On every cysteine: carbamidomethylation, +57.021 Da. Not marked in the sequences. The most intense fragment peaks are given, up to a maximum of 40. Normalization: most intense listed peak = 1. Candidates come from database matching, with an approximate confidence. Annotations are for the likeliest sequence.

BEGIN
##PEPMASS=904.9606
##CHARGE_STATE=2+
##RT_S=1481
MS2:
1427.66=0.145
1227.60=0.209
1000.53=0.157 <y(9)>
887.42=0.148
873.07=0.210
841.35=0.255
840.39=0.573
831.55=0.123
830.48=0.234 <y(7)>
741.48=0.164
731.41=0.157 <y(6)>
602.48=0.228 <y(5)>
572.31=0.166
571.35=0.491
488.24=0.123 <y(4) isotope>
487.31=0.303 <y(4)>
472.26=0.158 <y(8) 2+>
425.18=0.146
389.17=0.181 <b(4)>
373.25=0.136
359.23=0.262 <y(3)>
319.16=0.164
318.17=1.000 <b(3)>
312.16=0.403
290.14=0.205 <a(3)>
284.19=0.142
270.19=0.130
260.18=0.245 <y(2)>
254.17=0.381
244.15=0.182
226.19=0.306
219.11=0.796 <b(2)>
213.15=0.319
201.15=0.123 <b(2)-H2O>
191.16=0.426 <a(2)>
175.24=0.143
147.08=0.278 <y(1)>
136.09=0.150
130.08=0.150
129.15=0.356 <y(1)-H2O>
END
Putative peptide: M(ox)AVAESGM(ox)GIVEDKVIK (99%)
Chemical formula: C76H133N19O27S2
Error: +0.4 ppm
Matched intensity: 50%
Cleavages seen: 12 of 16
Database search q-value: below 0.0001
Taxon: Escherichia coli
Measured neutral mass: 1807.907 Da
Residues the ladder does not order: M1-A2, E5-M8

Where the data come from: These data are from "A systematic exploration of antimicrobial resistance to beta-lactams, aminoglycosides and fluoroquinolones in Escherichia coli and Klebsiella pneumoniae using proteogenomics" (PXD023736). Source organism: Escherichia coli. Cleaved with trypsin. MS/MS on Orbitrap Fusion Lumos, fragmentation by HCD. Low-resolution MS/MS; allow 0.5 m/z on fragment masses.